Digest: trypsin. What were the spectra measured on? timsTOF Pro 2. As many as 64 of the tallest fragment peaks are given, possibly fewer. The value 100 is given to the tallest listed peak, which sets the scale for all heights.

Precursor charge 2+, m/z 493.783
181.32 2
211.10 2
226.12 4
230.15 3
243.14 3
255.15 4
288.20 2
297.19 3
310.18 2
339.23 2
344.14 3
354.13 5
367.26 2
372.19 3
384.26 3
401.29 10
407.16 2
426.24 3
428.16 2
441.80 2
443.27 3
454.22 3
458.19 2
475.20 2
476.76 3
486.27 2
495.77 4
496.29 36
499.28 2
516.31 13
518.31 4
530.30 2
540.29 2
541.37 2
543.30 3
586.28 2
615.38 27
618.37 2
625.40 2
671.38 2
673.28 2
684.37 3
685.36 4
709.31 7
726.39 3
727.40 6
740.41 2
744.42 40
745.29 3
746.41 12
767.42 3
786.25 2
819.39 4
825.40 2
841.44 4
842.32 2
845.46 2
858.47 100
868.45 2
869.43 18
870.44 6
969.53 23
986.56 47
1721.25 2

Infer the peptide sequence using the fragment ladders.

The precursor is at m/z 493.783, its charge is 2+, and its neutral mass is 985.551 Da.

The y ions, taken from the C-terminus, build up from water plus a proton (19.018):
y2 288.20: +269.18 = a gap, perhaps L/I + R
y3 401.29: +113.09 = L/I
y4 516.31: +115.02 = D
y5 615.38: +99.07 = V
y6 744.42: +129.04 = E
y7 858.47: +114.05 = N
Taking the last y ion from MH+ leaves 128.09 = K

b ions read from the N-terminal end; the starting point is a proton (1.007):
b2 243.14: +242.13 = a gap, perhaps E + L/I, or K + N
b3 372.19: +129.05 = E
b5 586.28: +214.09 = a gap, perhaps D + V
Final b -> MH+ less water: 382.27 = a gap, not read here

These singly charged ions give only part of the sequence: KNEVDL<269.18>. Any L could be I.

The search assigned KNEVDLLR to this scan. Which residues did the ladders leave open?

Gap 269.18 -> LR (269.185)
Total: 985.556 Da calculated, 985.551 Da from the precursor.

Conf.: 99%
Fragment assignments: b2-NH3 at 226.12; b2 at 243.14; y2 at 288.20; int. EVD at 344.14; b3 at 372.19; y3-NH3 at 384.26; y3 at 401.29; b4-NH3 at 454.22; int. NEVD at 458.19; y4-NH3 at 499.28; y4 at 516.31; b5 at 586.28; y5 at 615.38; y6-NH3 at 727.40; y6 at 744.42; y7-NH3 at 841.44; y7 at 858.47; p at 986.56